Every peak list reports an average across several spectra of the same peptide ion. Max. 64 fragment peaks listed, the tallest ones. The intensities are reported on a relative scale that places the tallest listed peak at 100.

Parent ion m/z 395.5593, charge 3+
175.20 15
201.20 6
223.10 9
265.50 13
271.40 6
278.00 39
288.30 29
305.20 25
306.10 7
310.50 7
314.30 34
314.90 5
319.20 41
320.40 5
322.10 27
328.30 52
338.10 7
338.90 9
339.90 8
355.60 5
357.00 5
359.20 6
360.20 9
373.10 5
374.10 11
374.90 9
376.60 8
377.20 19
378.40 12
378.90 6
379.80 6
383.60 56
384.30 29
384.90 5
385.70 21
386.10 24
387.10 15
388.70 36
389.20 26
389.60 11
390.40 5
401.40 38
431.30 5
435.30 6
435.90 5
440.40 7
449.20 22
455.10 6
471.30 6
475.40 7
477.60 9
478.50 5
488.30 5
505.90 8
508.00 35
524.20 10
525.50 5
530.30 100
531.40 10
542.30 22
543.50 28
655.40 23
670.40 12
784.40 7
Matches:
1. KNPDSLELLR: 0.99
Mods: none | Molecular formula: C51H89N15O17 | Monoisotopic mass: 1183.6561 Da | Share of listed intensity explained: 35% | Backbone bonds with an ion: 5 of 9
Identified fragments: y1 = 175.20, y3^2 = 201.20, y2 = 288.30, b6-18^2 = 319.20, b6^2 = 328.30, y3 = 401.40, b8^2 = 449.20, b9^2 = 505.90, y4 = 530.30, y4 iso1 = 531.40, b5 = 542.30, b6 = 655.40, b7 = 784.40

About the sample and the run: Origin (species): Schizosaccharomyces pombe. The method of fragmentation was CID. Expect fragment mass errors of up to 0.5 m/z.